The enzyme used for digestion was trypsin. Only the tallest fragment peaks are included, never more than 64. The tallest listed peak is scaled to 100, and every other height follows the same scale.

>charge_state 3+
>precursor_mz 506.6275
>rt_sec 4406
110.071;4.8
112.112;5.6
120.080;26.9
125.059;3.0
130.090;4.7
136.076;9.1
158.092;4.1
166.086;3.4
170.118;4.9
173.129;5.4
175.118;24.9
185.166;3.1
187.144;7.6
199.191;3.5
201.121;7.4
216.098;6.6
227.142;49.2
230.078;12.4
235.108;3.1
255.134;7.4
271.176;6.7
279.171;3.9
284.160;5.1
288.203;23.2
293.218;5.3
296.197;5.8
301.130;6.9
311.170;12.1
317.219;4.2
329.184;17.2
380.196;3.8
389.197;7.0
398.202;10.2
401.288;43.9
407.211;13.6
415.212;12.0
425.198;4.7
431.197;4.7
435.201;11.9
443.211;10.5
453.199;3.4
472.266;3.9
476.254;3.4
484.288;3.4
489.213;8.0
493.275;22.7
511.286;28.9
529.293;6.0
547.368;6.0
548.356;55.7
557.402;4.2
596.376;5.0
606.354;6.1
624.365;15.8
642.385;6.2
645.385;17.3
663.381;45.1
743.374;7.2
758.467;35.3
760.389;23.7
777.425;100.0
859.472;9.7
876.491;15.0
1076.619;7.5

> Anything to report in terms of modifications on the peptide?
The answer is no.

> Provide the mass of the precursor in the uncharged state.
1516.861 Da, where the mass equals 3 times (m/z − 1.00728).

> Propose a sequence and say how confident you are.
INTLSLVNDFIIR
Posterior probability: 99%

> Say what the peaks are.
immonium F at 120.08, y1-NH3 at 158.09, y1 at 175.12, int NT at 216.10, int ND at 230.08, y2-NH3 at 271.18, y2 at 288.20, b3-H2O at 311.17, b3 at 329.18, y3 at 401.29, b5-H2O at 511.29, b5 at 529.29, y4 at 548.36, b6-H2O at 624.37, b6 at 642.39, y5 at 663.38, y6-NH3 at 760.39, y6 at 777.43, y7-NH3 at 859.47, y7 at 876.49, y9 at 1076.62

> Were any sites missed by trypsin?
No.

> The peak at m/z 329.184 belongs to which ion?
m/z 329.184 is identified as b3, representing the first 3 residues (INT), charge 1+.

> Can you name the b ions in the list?
b3, b5 and b6.